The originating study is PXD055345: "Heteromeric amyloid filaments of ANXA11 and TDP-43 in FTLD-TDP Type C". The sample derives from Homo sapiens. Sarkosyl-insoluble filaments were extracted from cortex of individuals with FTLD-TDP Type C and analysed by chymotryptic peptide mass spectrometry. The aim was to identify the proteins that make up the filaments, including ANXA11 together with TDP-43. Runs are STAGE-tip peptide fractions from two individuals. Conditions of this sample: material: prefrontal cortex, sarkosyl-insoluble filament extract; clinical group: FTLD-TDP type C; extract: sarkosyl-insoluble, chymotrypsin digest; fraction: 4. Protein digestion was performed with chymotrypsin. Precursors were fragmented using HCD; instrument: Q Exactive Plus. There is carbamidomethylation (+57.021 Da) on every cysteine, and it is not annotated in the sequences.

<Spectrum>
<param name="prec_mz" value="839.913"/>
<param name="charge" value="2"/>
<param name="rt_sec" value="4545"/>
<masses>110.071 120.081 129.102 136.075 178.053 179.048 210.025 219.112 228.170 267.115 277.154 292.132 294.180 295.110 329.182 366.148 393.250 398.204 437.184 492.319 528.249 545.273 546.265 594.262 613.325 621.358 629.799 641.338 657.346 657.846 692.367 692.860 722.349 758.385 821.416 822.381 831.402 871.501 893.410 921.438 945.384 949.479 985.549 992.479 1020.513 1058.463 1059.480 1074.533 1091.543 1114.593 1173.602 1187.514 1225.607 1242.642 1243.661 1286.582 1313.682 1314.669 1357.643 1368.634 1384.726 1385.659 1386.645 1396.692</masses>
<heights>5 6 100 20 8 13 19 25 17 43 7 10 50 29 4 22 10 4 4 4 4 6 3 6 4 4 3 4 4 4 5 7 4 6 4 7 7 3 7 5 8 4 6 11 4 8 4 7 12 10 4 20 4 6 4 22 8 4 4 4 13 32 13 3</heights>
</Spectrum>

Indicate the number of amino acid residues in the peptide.
A total of 14 residues.

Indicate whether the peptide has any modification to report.
Nope.

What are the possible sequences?
YMAAQENHLEVVKF
Confidence in the match: 99%

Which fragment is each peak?
110.071,immonium H
120.081,immonium F
136.075,immonium Y
228.170,internal VK
267.115,a2
277.154,y2-NH3
294.180,y2
295.110,b2
366.148,b3
393.250,y3
437.184,b4
492.319,y4
594.262,b10++
621.358,y5
657.346,y11++
657.846,y11++ isotope
692.860,y12++
758.385,y13++
831.402,precursor-NH3++
871.501,y7
945.384,b8
985.549,y8
1058.463,b9
1114.593,y9
1187.514,b10
1225.607,y10-NH3
1242.642,y10
1286.582,b11
1313.682,y11
1368.634,b12-NH3
1384.726,y12
1385.659,b12